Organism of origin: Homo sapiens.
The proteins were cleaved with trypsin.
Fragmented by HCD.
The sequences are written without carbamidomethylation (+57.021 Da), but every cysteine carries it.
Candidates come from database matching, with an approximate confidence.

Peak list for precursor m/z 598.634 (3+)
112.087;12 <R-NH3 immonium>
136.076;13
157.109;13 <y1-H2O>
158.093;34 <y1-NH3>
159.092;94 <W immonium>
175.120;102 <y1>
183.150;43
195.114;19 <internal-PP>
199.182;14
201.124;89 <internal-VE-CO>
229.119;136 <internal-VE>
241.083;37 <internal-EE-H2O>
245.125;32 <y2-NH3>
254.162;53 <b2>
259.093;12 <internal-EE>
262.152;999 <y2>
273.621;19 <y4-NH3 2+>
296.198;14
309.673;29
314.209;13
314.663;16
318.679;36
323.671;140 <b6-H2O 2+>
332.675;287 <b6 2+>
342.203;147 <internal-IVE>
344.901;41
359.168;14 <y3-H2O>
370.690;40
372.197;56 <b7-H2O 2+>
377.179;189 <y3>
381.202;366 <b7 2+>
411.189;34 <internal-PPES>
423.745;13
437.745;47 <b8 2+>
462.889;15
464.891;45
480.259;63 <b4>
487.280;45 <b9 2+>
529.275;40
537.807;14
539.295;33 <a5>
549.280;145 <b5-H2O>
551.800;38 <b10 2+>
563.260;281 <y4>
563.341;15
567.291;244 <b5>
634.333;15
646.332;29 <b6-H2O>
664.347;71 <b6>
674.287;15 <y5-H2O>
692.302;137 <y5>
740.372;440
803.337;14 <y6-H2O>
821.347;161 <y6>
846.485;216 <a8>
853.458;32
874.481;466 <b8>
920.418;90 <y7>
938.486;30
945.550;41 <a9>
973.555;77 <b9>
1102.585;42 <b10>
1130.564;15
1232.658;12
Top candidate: RPPESPPIVEEWN[Deamidated]SR 0.99
Molecular formula: C79H120N22O26
Monoisotopic mass: 1792.8744 Da
Intensity explained: 84%
Order taken from the database: R1-P2, P3-E4